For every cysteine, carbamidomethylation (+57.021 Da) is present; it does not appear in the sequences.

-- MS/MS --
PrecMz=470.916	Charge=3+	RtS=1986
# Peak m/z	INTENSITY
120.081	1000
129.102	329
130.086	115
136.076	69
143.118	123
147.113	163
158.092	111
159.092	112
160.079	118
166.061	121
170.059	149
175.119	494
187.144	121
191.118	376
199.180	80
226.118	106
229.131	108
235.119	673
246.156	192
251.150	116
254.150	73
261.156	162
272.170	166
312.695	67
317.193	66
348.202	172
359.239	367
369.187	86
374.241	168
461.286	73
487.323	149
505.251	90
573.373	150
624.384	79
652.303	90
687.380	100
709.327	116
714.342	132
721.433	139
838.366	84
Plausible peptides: {"[Delta:H(2)C(2)]-EGRPGEGETLIAR": "75%"}
Matched peaks: y1-NH3 = 158.09, y1 = 175.12, y2-NH3 = 229.13, y2 = 246.16, y3 = 359.24, b3 = 369.19, b5-H2O = 505.25, y5 = 573.37, b6 = 652.30, b7 = 709.33, b8 = 838.37

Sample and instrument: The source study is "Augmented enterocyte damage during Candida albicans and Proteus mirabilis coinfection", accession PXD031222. The study covers Candida albicans and Proteus mirabilis HI4320. Recorded for this sample: strain: HI4320; medium: KBM cell culture medium; treatment: none (unconditioned medium); time: 5 h. Proteolysis was carried out with trypsin. Instrument = Q Exactive HF.